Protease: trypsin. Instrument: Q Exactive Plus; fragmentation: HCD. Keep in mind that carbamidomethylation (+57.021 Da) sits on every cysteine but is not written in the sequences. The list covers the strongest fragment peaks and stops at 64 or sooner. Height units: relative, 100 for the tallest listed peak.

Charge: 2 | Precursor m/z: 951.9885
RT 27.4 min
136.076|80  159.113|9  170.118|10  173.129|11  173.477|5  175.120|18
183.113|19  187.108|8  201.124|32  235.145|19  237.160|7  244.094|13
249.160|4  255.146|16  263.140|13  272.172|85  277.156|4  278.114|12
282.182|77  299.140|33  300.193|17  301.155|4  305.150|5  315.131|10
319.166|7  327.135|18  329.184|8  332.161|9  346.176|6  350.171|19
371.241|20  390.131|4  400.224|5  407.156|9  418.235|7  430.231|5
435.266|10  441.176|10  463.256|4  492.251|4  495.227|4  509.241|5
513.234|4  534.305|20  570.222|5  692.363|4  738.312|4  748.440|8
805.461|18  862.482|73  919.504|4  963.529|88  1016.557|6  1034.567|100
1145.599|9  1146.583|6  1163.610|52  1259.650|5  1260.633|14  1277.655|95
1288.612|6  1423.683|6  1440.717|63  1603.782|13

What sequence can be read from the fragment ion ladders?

A precursor at m/z 951.9885 with charge 2+ means a neutral mass of 1901.962 Da.

y series | from C-terminus | start H2O + H+ (19.018):
y1 175.120: +156.102 = R
y2 272.172: +97.052 = P
y3 371.241: +99.069 = V
y4 534.305: +163.064 = Y
y 748.440: +214.135 = a gap that may be L/I + T (this step gives no order)
y 805.461: +57.021 = G
y 862.482: +57.021 = G
y 963.529: +101.047 = T
y 1034.567: +71.038 = A
y 1163.610: +129.043 = E
y 1277.655: +114.045 = N
y 1440.717: +163.062 = Y
y 1603.782: +163.065 = Y
From the end of the y ladder to the whole peptide (MH+): 299.19 = a gap, not read here

b ions read from the N-terminal end; the starting point is a proton (1.007):
b2 201.124: +200.117 = a gap that may be L/I + S, or T + V (this step gives no order)
b3 300.193: +99.069 = V
b4 463.256: +163.063 = Y

Combined: <gap 200.117>VYYNEATGG<gap 214.135>YVPR. These steps give only the mass of each gap.

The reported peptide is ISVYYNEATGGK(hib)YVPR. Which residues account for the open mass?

IS weighs 200.116, for the gap of 200.117.
K(hib) weighs 214.132, for the gap of 214.135.
Whole peptide: calculated 1901.952 Da, measured 1901.962.

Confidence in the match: 0.90
Peak annotations: imm. Y 136.076, internal-SV-CO 159.113, a2 173.129, y1 175.120, b2-H2O 183.113, internal-SV 187.108, b2 201.124, internal-VY-CO 235.145, internal-NE 244.094, y2-NH3 255.146, internal-VY 263.140, y2 272.172, internal-YN 278.114, b3-H2O 282.182, internal-YY-CO 299.140, b3 300.193, internal-NEA 315.131, internal-YY 327.135, internal-GGK(hib) 329.184, internal-SVY-H2O 332.161, internal-SVY 350.171, y3 371.241, internal-YNE 407.156, internal-TGGK(hib) 430.231, internal-YYN 441.176, b4 463.256, internal-SVYY 513.234, y4 534.305, internal-YYNE 570.222, y5 748.440, y6 805.461, y7 862.482, y8 963.529, y9-H2O 1016.557, y9 1034.567, y10-H2O 1145.599, y10-NH3 1146.583, y10 1163.610, y11-H2O 1259.650, y11-NH3 1260.633, y11 1277.655, y12-NH3 1423.683, y12 1440.717, y13 1603.782